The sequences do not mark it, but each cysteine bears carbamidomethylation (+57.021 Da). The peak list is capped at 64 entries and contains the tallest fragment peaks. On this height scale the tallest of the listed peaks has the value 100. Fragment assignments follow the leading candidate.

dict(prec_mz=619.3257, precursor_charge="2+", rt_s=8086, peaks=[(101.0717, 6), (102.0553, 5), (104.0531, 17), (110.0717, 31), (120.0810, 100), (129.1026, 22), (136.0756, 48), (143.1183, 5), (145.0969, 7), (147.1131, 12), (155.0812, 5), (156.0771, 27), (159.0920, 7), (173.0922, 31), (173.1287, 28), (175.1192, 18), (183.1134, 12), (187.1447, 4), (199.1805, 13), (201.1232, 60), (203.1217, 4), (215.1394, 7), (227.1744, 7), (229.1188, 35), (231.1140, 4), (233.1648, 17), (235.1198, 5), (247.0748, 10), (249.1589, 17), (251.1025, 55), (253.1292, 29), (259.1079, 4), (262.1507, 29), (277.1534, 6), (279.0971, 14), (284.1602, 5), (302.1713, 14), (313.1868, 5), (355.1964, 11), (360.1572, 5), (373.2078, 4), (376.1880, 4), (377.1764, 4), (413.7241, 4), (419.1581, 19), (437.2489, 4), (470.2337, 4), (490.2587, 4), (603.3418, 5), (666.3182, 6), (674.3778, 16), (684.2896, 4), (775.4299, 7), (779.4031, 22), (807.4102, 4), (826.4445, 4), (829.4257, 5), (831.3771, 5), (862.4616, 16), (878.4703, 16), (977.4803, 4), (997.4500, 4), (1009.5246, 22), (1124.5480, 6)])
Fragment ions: imm. F at 120.0810; y1 at 175.1192; a2 at 201.1232; b2 at 229.1188; y2 at 262.1507; y5^2 at 302.1713; y3-NH3 at 360.1572; internal-STAI at 373.2078; b3 at 376.1880; y3 at 377.1764; y4 at 490.2587; y5 at 603.3418; y6 at 674.3778; y7 at 775.4299; y8 at 862.4616; y9 at 1009.5246; y10 at 1124.5480
Leading candidate: LDFSTAILDSR
Certainty: confident, 99%
PTMs: none | Chemical formula: C54H88N14O19 | Calculated mass: 1236.6350 Da | Explained intensity: 38% | Backbone bonds with an ion: 10 of 10 | Precursor neutral mass: 1236.637 Da

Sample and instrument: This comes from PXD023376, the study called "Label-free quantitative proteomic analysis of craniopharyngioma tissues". This sample is of Homo sapiens origin. Sample conditions: material: tumor tissue; clinical group: adamantinomatous craniopharyngioma. Enzyme: trypsin. Spectra were recorded on Q Exactive Plus using HCD fragmentation.